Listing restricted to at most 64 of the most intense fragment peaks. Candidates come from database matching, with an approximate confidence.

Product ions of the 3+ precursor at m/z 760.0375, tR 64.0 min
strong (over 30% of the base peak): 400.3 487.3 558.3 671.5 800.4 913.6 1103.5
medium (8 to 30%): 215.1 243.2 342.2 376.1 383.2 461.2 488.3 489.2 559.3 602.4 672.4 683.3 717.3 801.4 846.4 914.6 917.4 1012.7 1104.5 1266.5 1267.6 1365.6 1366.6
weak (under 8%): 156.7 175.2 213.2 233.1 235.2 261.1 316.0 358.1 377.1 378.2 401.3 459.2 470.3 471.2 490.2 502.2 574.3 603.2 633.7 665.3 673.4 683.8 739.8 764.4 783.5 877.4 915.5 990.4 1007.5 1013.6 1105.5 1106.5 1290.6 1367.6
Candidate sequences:
1. MEDLIDEAADYVLELASPQR [confident, 99%]
Mods: none | Molecular formula: C98H156N24O36S | Error: +3.2 ppm | Intensity explained: 86% | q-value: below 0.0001 | From protein: Transcriptional regulator, ArsR family (Nmar_1352, A9A2K9) | Species: Nitrosopumilus maritimus | Measured neutral mass: 2277.091 Da
Fragment ions: {"175.2": "y_1", "400.3": "y_3", "487.3": "y_4", "558.3": "y_5", "671.5": "y_6", "800.4": "y_7", "913.6": "y_8", "1012.7": "y_9", "1290.6": "y_11", "261.1": "b_2", "376.1": "b_3", "489.2": "b_4", "602.4": "b_5", "717.3": "b_6", "846.4": "b_7", "917.4": "b_8", "1103.5": "b_10", "1266.5": "b_11", "633.7": "b_11++", "1365.6": "b_12", "683.3": "b_12++", "739.8": "b_13++", "383.2": "y_3-NH3", "470.3": "y_4-NH3", "783.5": "y_7-NH3", "243.2": "b_2-H2O", "358.1": "b_3-H2O", "233.1": "a_2", "461.2": "a_4", "574.3": "a_5", "377.1": "b_3 iso1", "401.3": "y_3 iso1", "488.3": "y_4 iso1", "490.2": "b_4 iso1", "559.3": "y_5 iso1", "672.4": "y_6 iso1", "801.4": "y_7 iso1", "914.6": "y_8 iso1", "1013.6": "y_9 iso1", "1104.5": "b_10 iso1", "1267.6": "b_11 iso1", "1366.6": "b_12 iso1"}

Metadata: Biological source: Nitrosopumilus maritimus SCM1. Experimental condition: strain: SCM1; material: whole cells; medium: trace metal clean medium with 1 mM ammonia. Protein cleavage by trypsin. Source instrument: Orbitrap Fusion. Fragment m/z values are accurate only to about 0.5.